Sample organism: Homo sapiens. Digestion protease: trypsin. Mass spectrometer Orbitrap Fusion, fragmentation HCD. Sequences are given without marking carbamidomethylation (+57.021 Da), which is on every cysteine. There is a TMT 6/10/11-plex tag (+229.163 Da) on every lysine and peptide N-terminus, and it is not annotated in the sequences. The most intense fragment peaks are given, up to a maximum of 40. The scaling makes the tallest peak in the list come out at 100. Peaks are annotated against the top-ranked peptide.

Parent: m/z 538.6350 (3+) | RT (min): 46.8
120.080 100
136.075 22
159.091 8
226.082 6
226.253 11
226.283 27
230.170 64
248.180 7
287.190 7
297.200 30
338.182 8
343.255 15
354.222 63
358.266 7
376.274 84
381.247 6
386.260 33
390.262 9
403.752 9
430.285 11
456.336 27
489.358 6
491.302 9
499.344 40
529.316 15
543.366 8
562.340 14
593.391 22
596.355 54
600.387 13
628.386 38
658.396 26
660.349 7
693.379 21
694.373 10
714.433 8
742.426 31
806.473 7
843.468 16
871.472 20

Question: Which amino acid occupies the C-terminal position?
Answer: K, that is, lysine.

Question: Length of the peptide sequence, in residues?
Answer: Length: 10 residues.

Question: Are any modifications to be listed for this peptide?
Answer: No, nothing to report.

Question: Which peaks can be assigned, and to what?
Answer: {"imm(F)": 120.080, "imm(Y)": 136.075, "intact tag": 230.170, "b1": 287.190, "a2": 358.266, "y1": 376.274, "b2": 386.260, "b3": 499.344, "y3": 596.355, "a4": 600.387, "b4": 628.386, "a5": 714.433, "b5": 742.426, "b6": 871.472}

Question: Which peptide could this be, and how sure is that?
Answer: GVLENEFGYK (confidence 99%)

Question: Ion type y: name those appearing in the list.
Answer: y1 and y3.

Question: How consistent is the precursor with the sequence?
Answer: The theoretical m/z is 538.6362, which gives an error of -2.2 ppm.